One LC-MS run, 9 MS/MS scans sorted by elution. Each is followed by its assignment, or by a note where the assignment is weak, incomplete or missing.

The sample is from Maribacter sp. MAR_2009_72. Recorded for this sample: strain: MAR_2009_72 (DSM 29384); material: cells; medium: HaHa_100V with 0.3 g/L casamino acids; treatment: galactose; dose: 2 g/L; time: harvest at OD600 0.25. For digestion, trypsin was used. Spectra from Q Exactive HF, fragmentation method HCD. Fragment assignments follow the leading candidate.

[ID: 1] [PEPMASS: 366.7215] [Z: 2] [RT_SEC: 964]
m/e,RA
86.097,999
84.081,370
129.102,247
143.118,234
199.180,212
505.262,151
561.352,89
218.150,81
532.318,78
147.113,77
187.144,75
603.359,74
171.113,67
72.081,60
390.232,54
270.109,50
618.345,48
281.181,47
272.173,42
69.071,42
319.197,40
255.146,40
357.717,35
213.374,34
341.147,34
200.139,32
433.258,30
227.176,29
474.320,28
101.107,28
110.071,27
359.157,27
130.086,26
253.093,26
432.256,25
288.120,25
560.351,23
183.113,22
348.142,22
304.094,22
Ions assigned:
84.081 immonium K-NH3
86.097 immonium L/I
101.107 immonium K
129.102 y1-H2O
130.086 y1-NH3
147.113 y1
199.180 a2
200.139 y2-H2O
218.150 y2
227.176 b2
270.109 int DAT-H2O
288.120 int DAT
319.197 y3
359.157 int DATA
390.232 y4
505.262 y5
618.345 y6
Best candidate: IIDATAK at M+1 (confidence 99%)
Mods: none
Bond coverage: 6 of 6
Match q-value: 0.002
Observed mass: 731.428 Da (M+1 peak)
Order taken from the database: none

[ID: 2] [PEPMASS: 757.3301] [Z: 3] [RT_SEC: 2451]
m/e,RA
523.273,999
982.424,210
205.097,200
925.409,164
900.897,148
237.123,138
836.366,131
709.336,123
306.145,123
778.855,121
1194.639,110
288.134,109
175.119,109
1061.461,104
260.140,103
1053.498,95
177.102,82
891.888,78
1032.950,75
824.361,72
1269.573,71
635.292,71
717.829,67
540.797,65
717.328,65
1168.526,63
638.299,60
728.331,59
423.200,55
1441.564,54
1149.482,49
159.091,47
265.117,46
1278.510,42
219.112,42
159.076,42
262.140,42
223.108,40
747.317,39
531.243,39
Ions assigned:
159.076 int GT
159.091 immonium W
175.119 y1
177.102 a2
205.097 b2
237.123 int TY-CO
262.140 y4²⁺
265.117 int TY
288.134 b3-H2O
306.145 b3
523.273 y4
635.292 y11²⁺
638.299 y5
709.336 y6
728.331 y12²⁺
778.855 y13²⁺
824.361 y7
836.366 y14²⁺
891.888 y15-H2O²⁺
900.897 y15²⁺
925.409 y8
982.424 y16²⁺
1032.950 y17²⁺
1053.498 y9
1061.461 y18²⁺
1168.526 y10
1269.573 y11
Best candidate: FGTYEDTWTDKTDADPNHR at M+1 (confidence 99%)
Mods: none
Bond coverage: 16 of 18
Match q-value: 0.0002
Observed mass: 2268.968 Da (M+1 peak)
Order taken from the database: P16-H18

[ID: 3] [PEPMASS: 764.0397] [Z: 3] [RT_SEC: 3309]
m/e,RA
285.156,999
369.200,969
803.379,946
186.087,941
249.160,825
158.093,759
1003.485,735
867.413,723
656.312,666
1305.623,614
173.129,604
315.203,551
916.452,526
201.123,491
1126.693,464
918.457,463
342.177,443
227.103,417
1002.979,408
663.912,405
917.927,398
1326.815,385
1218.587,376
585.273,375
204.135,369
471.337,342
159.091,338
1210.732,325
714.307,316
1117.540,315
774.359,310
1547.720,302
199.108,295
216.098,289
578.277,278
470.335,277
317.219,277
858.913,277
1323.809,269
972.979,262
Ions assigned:
158.093 a2
159.091 immonium W
173.129 int SL-CO
186.087 b2
201.123 int SL
216.098 int QS
285.156 b3
342.177 b4
369.200 y3
585.273 y5
656.312 y6
774.359 y14²⁺
803.379 y7
917.927 y16²⁺
1002.979 y18²⁺
1003.485 y18²⁺ M+1
1117.540 y10
1218.587 y11
1305.623 y12
1547.720 y14
Best candidate: NAVGITWNQSTNSLFATDHGR at M+1 (confidence 99%)
Mods: none
Bond coverage: 12 of 20
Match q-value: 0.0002
Observed mass: 2289.097 Da (M+1 peak)
Order taken from the database: N1-A2, T6-W7, N8-Q9, N12-L14, T17-D18, H19-R21

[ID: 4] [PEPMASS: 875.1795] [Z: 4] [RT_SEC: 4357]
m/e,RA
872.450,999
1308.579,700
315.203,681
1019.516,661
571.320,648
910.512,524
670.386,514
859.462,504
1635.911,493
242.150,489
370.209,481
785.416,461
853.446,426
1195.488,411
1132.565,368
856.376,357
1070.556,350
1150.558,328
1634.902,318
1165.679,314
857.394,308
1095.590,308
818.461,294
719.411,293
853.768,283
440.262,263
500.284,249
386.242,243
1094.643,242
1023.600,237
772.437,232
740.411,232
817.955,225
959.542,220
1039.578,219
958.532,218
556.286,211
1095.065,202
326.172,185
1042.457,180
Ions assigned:
315.203 y3
326.172 int PEV
386.242 y4
500.284 y5
571.320 y6
670.386 y7
785.416 y8
872.450 y9
1019.516 y10
1095.065 y21²⁺
1150.558 y11
1195.488 b11
1308.579 b12
Best candidate: AMEASDKEFGELPEVLKGNTSLMFSDVANAPAK at M+1 (confidence 90%)
Mods: none
Bond coverage: 11 of 32
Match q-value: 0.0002
Observed mass: 3496.689 Da (M+1 peak)
Order taken from the database: A1-E11, P13-L22, P31-K33

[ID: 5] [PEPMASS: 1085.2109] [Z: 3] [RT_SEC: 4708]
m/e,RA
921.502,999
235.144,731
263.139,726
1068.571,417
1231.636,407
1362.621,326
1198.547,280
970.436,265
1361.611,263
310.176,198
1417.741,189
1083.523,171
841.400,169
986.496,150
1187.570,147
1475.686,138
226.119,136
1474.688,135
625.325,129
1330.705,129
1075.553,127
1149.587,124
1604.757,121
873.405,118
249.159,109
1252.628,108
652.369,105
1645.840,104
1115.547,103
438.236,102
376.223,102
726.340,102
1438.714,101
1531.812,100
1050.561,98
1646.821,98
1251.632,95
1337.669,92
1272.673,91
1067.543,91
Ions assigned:
249.159 a2
921.502 y8
1149.587 y10
1531.812 b13
1645.840 b14
Best candidate: LYWTENLTLKPTANSN[Deamidated]QELDGAWLFATR (confidence 15%); alternatively LYWTENLTLKPTAN[Deamidated]SNQELDGAWLFATR (confidence 10%); alternatively LYWTENLTLKPTANSNQ[Deamidated]ELDGAWLFATR (confidence 5%); alternatively LYWTENLTLKPTANSNQELDGAWLFATR at M+1 (confidence 5%); alternatively another sequence or form (confidence 65%)
Observed mass: 3252.611 Da

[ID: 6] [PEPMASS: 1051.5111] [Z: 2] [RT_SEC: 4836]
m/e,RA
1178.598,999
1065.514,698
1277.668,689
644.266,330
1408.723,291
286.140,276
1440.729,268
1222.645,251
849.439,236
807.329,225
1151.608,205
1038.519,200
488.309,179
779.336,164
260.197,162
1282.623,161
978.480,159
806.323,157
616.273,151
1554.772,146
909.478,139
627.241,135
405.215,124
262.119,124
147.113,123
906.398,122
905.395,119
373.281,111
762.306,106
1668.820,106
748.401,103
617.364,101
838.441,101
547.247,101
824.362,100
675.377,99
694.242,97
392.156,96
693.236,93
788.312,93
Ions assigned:
147.113 y1
260.197 y2
262.119 int FN
286.140 b3
373.281 y3
392.156 int NNY
488.309 y4
547.247 b5
644.266 b6-NH3
807.329 b7-NH3
824.362 b7
849.439 y7
906.398 b8-NH3
978.480 y8
1065.514 y9
1178.598 y10
1277.668 y11
1440.729 y12
1554.772 y13
1668.820 y14
Best candidate: IGDFNNYVLSETMEDILK at M+1 (confidence 99%)
Mods: none
Bond coverage: 13 of 17
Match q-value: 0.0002
Observed mass: 2101.008 Da (M+1 peak)
Order taken from the database: I1-D3, T12-E14

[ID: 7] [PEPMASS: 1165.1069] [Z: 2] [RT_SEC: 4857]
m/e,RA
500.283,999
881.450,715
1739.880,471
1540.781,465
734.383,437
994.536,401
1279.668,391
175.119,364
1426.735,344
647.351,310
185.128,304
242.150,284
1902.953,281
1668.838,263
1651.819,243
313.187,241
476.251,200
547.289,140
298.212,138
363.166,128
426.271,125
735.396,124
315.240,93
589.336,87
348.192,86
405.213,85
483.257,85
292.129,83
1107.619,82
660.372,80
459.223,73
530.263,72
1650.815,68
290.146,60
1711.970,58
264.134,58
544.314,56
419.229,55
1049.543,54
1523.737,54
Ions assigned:
175.119 y1
185.128 b2
242.150 int LQ
264.134 int QY-CO
290.146 y2
292.129 int QY
298.212 b3
313.187 int ALQ
348.192 int IFS
363.166 int QYA
405.213 int LQY
426.271 b4
476.251 int ALQY
483.257 y4-NH3
500.283 y4
589.336 b5
647.351 y5
660.372 b6
734.383 y6
881.450 y7
994.536 y8
1049.543 b9
1107.619 y9
1279.668 y11
1426.735 y12
1540.781 y13
1650.815 y14-H2O
1651.819 y14-NH3
1668.838 y14
1739.880 y15
1902.953 y16
Best candidate: IALQYAQNFDGLIFSFPLDR at M+1 (confidence 99%)
Mods: none
Bond coverage: 16 of 19
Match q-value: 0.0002
Observed mass: 2328.199 Da (M+1 peak)
Order taken from the database: I1-A2, D10-G11, P17-L18

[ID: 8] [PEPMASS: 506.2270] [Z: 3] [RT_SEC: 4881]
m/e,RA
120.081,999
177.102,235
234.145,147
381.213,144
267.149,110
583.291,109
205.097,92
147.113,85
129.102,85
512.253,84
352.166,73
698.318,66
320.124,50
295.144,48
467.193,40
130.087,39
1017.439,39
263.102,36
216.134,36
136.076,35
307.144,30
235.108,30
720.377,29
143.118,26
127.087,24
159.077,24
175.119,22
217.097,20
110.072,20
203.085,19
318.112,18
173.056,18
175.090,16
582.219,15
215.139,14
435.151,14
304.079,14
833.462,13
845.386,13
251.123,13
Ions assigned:
120.081 immonium F
129.102 y1-H2O
130.087 y1-NH3
147.113 y1
173.056 int GD
175.090 int AM-CO
177.102 a2
203.085 int AM
205.097 b2
216.134 y2-H2O
217.097 int FS-H2O
234.145 y2
235.108 int FS
263.102 int DF
267.149 int FF-CO
295.144 int FF
318.112 int DAM
320.124 int FGD
352.166 b3
381.213 y3
435.151 int GDFD
467.193 int FFGD
512.253 y4
583.291 y5
698.318 y6
845.386 y7
1017.439 y9
Best candidate: GFFFGDFDAMFSK at M+1 (confidence 99%)
Mods: none
Bond coverage: 10 of 12
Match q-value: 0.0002
Observed mass: 1515.659 Da (M+1 peak)
Order taken from the database: G1-F2, G5-D6

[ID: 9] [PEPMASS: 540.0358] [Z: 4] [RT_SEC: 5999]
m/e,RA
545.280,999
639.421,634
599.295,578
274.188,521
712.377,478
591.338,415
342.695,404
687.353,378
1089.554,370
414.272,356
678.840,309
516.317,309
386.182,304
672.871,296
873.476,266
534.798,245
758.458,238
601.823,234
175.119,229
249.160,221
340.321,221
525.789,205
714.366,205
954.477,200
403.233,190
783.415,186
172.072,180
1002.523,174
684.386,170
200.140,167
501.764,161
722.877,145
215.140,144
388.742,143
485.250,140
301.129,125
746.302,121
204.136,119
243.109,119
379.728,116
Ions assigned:
172.072 int GN
175.119 y1
243.109 int AGN
274.188 y2
379.728 y6²⁺
386.182 b3
403.233 y3
485.250 b4
501.764 y8²⁺
516.317 y4
545.280 y9²⁺
599.295 b6
601.823 y10²⁺
678.840 y12-NH3²⁺
684.386 a7
687.353 y12²⁺
712.377 b7
714.366 y13-NH3²⁺
722.877 y13²⁺
758.458 y6
783.415 b8
873.476 y7
954.477 b10
1002.523 y8
1089.554 y9
Best candidate: TFHVGGIAGNISEDNKLEVR at M+1 (confidence 99%)
Mods: none
Bond coverage: 14 of 19
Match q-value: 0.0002
Observed mass: 2156.114 Da (M+1 peak)
Order taken from the database: T1-H3, G9-N10, N15-K16